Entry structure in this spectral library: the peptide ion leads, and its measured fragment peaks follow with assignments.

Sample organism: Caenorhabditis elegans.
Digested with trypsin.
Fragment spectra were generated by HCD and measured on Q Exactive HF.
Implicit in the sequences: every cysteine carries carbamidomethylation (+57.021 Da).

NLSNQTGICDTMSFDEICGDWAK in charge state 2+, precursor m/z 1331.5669
200.140 (rel. int. 41) "a2"
202.082 (rel. int. 10) "internal SN"
218.150 (rel. int. 16) "y2"
228.134 (rel. int. 52) "b2"
228.959 (rel. int. 32)
243.109 (rel. int. 9) "internal NQ"
297.157 (rel. int. 10) "b3-H2O"
330.141 (rel. int. 14) "internal SNQ"
404.230 (rel. int. 36) "y3"
411.200 (rel. int. 12) "b4-H2O"
540.241 (rel. int. 15) "b5-NH3"
557.268 (rel. int. 35) "b5"
576.277 (rel. int. 19) "y5"
584.263 (rel. int. 11)
623.280 (rel. int. 13)
698.311 (rel. int. 15) "b7-NH3"
731.325 (rel. int. 10)
736.308 (rel. int. 100) "y6"
849.395 (rel. int. 40) "y7"
978.433 (rel. int. 17) "y8"
1093.473 (rel. int. 16)
1094.458 (rel. int. 18)
1240.534 (rel. int. 33) "y10"
1241.521 (rel. int. 34)
1327.559 (rel. int. 61) "y11"
1458.600 (rel. int. 37) "y12"
1559.657 (rel. int. 33) "y13"
1674.666 (rel. int. 19) "y14"
1675.682 (rel. int. 30) "y14 isotope"
1817.695 (rel. int. 14) "y15-NH3"
1834.707 (rel. int. 77) "y15"
1835.719 (rel. int. 96) "y15 isotope"
1947.789 (rel. int. 14) "y16"
2004.812 (rel. int. 46) "y17"
2105.858 (rel. int. 40) "y18"
Match confidence: 0.99